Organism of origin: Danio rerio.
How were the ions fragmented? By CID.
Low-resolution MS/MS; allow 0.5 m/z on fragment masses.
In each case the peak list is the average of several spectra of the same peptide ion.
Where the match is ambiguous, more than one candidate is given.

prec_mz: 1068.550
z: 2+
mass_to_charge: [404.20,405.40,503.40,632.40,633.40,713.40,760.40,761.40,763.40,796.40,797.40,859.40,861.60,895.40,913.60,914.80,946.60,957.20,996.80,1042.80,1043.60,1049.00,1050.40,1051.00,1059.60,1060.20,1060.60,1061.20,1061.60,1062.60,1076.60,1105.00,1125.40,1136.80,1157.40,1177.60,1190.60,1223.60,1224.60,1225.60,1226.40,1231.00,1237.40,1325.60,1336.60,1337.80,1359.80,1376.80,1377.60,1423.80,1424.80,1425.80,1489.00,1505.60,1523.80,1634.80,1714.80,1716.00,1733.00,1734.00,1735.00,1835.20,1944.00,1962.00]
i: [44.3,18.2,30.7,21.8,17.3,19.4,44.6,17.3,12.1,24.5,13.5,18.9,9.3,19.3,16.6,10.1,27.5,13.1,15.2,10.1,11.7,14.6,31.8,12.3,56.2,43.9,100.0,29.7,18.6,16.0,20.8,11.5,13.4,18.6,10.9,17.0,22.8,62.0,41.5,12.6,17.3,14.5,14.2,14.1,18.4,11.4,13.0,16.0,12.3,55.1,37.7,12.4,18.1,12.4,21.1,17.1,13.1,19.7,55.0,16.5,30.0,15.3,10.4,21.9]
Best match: TAEIQAVSLYNSVQEVTQR
Conf.: 99%
Molecular formula: C91H150N26O33
Monoisotopic mass: 2135.0859 Da
Explained intensity: 56%
Residues the ladder does not order: T1-I4, Q5-V7, T17-Q18
Ion assignments: y3 (404.20) | y4 (503.40) | y5 (632.40) | b7 (713.40) | y6 (760.40) | y6+i (761.40) | y7 (859.40) | y15^2 (861.60) | b9 (913.60) | y8 (946.60) | y9-17 (1043.60) | precursor-18^2 (1059.60) | y9 (1060.60) | b10 (1076.60) | b11 (1190.60) | y10 (1223.60) | y10+i (1224.60) | y11 (1336.60) | b13 (1376.80) | y12 (1423.80) | y12+i (1424.80) | b16-18 (1714.80) | b16 (1733.00) | b16+i (1734.00) | b18-18 (1944.00) | b18 (1962.00)